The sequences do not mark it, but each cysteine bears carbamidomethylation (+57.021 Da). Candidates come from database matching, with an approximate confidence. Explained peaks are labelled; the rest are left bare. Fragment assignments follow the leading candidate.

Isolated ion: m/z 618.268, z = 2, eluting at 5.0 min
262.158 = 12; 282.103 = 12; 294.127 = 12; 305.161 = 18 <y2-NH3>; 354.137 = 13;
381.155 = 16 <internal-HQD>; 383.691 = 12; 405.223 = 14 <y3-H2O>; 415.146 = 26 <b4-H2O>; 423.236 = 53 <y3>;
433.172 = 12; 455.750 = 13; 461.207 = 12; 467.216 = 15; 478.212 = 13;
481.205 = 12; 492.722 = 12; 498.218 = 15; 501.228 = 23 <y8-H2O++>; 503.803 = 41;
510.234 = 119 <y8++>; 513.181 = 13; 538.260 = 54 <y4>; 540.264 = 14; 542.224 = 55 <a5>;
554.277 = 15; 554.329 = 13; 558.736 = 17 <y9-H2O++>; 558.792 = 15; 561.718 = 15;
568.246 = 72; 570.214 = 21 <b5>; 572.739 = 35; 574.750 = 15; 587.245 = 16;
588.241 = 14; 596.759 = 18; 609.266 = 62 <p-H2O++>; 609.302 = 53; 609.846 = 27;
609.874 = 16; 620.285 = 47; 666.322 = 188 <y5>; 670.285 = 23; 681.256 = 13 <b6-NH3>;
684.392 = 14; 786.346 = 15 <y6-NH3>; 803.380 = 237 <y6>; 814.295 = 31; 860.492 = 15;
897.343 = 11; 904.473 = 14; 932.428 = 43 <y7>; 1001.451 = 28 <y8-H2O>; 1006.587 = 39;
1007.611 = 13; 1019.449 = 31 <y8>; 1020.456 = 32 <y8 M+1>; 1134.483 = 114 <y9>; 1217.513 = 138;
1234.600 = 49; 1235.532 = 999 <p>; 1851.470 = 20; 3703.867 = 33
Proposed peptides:
  TDSEHQDTFR, firm, 99%
Mods: none
Elemental formula: C50H74N16O21
Intensity explained: 68%
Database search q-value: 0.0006
Neutral mass: 1234.521 Da
Order taken from the database: T8-R10

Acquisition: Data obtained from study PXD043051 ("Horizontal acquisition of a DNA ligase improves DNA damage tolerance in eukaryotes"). Sample source (organism): Adineta vaga. Sample conditions: material: whole animal soluble protein extract. Digested with trypsin. Acquisition was done on timsTOF Pro.